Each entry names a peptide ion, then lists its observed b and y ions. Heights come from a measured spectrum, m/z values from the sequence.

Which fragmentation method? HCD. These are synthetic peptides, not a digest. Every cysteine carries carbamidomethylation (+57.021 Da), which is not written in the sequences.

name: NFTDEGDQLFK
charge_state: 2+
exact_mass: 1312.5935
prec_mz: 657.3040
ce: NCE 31
Peak	m/z	intensité	attribution
1	1052.490	100	y9
2	951.442	50	y8
3	262.119	45	b2
4	707.372	36	y6
5	836.415	32	y7
6	294.181	26	y2
7	147.113	17	y1
8	535.324	17	y4
9	407.265	14	y3
10	363.166	9	b3
11	650.351	6	y5
12	478.193	2	b4
13	600.283	2	y10²⁺
14	1199.558	2	y10
15	526.748	1	y9²⁺
$$$$

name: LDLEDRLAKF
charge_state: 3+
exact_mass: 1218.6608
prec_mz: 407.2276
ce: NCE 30
Peak	m/z	intensité	attribution
1	166.086	100	y1
2	553.796	93	y9²⁺
3	496.282	79	y8²⁺
4	229.118	74	b2
5	878.473	70	y7
6	294.181	52	y2
7	183.113	51	y3²⁺
8	749.430	29	y6
9	439.740	27	y7²⁺
10	742.373	21	b6
11	375.219	15	y6²⁺
12	634.404	10	y5
13	371.690	7	b6²⁺
14	317.705	5	y5²⁺
$$$$

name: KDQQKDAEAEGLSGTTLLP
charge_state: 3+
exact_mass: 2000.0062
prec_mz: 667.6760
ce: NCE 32
Peak	m/z	intensité	attribution
1	116.071	100	y1
2	229.155	16	y2
3	657.320	12	b12²⁺
4	830.395	10	b16²⁺
5	600.778	8	b11²⁺
6	729.347	7	b14²⁺
7	700.836	6	b13²⁺
8	500.246	4	b4
9	779.871	4	b15²⁺
10	814.405	4	b7
11	886.937	4	b17²⁺
12	943.448	4	b8
13	244.129	3	b2
14	628.341	3	b5
15	743.368	3	b6
16	1014.485	3	b9
17	1143.528	3	b10
18	372.188	2	b3
19	572.267	2	b10²⁺
20	1313.633	2	b12
21	815.420	1	y16²⁺
22	879.449	1	y17²⁺
23	1200.549	1	b11
$$$$

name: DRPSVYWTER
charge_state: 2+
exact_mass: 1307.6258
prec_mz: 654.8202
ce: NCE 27
Peak	m/z	intensité	attribution
1	597.307	100	y9²⁺
2	1037.505	22	y8
3	272.135	13	b2
4	175.119	11	y1
5	1134.521	9	b9
6	519.256	7	y8²⁺
7	718.352	3	b6
8	754.352	3	y5
9	591.289	2	y4
10	904.431	2	b7
11	555.289	1	b5
12	853.420	1	y6
13	1005.479	1	b8
$$$$

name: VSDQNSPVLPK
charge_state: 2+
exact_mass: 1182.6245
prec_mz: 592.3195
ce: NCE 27
Peak	m/z	intensité	attribution
1	244.166	100	y2
2	754.446	32	y7
3	997.531	28	y9
4	553.371	24	y5
5	1084.563	23	y10
6	640.403	22	y6
7	187.108	19	b2
8	357.250	18	y3
9	940.473	12	b9
10	882.504	11	y8
11	542.785	7	y10²⁺
12	441.756	6	y8²⁺
13	499.269	6	y9²⁺
14	147.113	5	y1
15	302.135	5	b3
16	430.193	5	b4
17	544.236	5	b5
18	631.268	5	b6
19	827.389	5	b8
20	728.321	2	b7
21	456.318	1	y4
$$$$

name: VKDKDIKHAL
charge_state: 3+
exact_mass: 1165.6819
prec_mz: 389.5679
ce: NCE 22
Peak	m/z	intensité	attribution
1	291.192	100	y5²⁺
2	534.314	69	y9²⁺
3	470.267	49	y8²⁺
4	586.320	36	b5
5	518.301	19	b9²⁺
6	468.293	12	y4
7	412.753	11	y7²⁺
8	132.102	9	y1
9	203.139	8	y2
10	293.663	7	b5²⁺
11	482.782	7	b8²⁺
12	340.198	5	y3
13	343.198	5	b3
14	228.171	4	b2
15	348.706	4	y6²⁺
16	581.377	4	y5
17	696.404	3	y6
18	827.499	1	b7
$$$$